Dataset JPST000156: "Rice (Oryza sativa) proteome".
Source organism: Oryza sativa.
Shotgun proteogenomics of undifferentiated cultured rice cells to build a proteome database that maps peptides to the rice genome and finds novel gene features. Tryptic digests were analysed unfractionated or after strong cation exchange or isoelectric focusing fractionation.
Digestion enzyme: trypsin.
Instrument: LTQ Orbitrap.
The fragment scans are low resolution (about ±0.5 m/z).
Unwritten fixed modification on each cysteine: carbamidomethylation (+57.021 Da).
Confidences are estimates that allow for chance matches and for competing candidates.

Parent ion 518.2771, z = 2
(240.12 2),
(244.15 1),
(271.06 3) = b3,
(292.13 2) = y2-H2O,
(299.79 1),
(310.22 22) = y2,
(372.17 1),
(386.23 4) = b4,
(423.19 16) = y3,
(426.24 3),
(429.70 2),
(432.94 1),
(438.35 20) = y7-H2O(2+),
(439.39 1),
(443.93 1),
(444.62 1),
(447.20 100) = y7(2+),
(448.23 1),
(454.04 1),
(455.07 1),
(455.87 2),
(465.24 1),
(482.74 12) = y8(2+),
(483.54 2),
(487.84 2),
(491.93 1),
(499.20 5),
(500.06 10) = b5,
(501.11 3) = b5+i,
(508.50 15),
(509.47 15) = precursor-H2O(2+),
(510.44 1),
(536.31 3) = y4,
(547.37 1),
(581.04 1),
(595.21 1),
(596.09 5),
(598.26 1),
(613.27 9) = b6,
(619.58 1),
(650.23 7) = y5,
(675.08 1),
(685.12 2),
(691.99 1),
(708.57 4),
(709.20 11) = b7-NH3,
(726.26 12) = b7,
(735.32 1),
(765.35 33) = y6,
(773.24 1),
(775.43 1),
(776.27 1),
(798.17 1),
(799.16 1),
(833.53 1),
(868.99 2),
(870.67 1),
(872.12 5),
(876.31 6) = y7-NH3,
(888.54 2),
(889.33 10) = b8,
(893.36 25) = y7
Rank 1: AAQDNIIYK
Certainty: near certain, 99%
Modifications: none
Elemental formula: C46H74N12O15
Calculated monoisotopic mass: 1034.5397 Da
Explained intensity: 79%
Observed mass: 1034.540 Da
Residues the ladder does not order: none